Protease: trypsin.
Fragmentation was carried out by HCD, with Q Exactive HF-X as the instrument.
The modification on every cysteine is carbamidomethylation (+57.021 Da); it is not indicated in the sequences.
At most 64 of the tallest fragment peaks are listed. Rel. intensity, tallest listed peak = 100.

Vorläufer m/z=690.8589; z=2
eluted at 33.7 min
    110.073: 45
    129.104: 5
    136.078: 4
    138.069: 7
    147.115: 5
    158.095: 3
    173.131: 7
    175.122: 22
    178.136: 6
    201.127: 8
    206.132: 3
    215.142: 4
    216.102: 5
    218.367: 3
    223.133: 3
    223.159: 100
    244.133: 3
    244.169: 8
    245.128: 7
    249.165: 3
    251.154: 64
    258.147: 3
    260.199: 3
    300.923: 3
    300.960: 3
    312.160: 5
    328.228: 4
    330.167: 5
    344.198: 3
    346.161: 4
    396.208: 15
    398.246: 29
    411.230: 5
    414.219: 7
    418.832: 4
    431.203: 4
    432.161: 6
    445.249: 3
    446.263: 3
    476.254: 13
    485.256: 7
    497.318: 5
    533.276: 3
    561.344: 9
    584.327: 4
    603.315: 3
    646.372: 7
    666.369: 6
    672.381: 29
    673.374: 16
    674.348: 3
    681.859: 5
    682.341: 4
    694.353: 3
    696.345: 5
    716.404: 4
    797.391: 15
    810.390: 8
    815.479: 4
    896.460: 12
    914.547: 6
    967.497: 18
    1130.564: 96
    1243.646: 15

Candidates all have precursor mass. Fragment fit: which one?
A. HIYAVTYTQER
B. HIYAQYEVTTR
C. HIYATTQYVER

Choice A, HIYAVTYTQER.

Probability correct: 0.99
What each peak is:
175.12 → y1
533.28 → y4
696.35 → y5
797.39 → y6
896.46 → y7
967.50 → y8
1130.56 → y9
1243.65 → y10
251.15 → b2
414.22 → b3
485.26 → b4
584.33 → b5
158.10 → y1-NH3
396.21 → b3-H2O
223.16 → a2
681.86 → prec-H2O^2+
682.34 → prec-NH3^2+
173.13 → internal VT-CO
201.13 → internal VT
110.07 → immonium H
136.08 → immonium Y